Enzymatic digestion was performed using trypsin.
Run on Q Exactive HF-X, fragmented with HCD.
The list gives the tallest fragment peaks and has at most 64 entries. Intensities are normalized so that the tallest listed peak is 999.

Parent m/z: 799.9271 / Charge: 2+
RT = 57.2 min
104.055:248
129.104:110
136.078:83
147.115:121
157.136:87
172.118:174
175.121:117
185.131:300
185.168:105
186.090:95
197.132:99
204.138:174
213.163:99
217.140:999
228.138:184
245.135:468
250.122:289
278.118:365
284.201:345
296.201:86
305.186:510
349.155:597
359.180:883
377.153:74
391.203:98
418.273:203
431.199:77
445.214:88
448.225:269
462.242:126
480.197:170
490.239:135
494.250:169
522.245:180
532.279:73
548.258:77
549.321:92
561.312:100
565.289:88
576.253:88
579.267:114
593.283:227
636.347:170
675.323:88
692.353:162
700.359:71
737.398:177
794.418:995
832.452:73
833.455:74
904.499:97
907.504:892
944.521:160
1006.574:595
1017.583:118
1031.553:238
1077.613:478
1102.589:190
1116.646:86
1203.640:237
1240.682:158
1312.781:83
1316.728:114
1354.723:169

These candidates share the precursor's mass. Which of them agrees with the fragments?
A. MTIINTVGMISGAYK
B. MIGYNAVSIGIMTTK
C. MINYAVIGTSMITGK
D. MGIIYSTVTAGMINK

Candidate C. The matched b and y ions number 1 for A, 4 for B, 17 for C and 2 for D.

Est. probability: 0.99
Peaks accounted for: 217.140 (a2), 794.418 (y8), 907.504 (y9), 359.180 (b3), 349.155 (int. NYA), 1006.574 (y10), 305.186 (y3), 1077.613 (y11), 245.135 (b2), 278.118 (int. NY), 250.122 (int. NY-CO), 448.225 (int. NYAV), 104.055 (immonium M), 593.283 (b5), 418.273 (y4), 228.138 (int. IN), 522.245 (b4), 737.398 (y7), 204.138 (y2), 636.347 (y6), 1354.723 (y13), 494.250 (a4), 692.353 (b6), 1240.682 (y12), 462.242 (int. INYA), 147.115 (y1), 129.104 (y1-H2O), 185.168 (int. VI-CO), 213.163 (int. VI), 391.203 (int. INY), 675.323 (b6-NH3), 565.289 (a5), 576.253 (b5-NH3), 136.078 (immonium Y), 377.153 (int. GTSM)
Probable second peptide in the scan: ALVLTASGELIELDR/2 at m/z 800.46, with 175.121 (y1), 185.131 (b2), 284.201 (b3), 532.279 (y4), 944.521 (y8), 1031.553 (y9), 1102.589 (y10), 1203.640 (y11), 1316.728 (y12)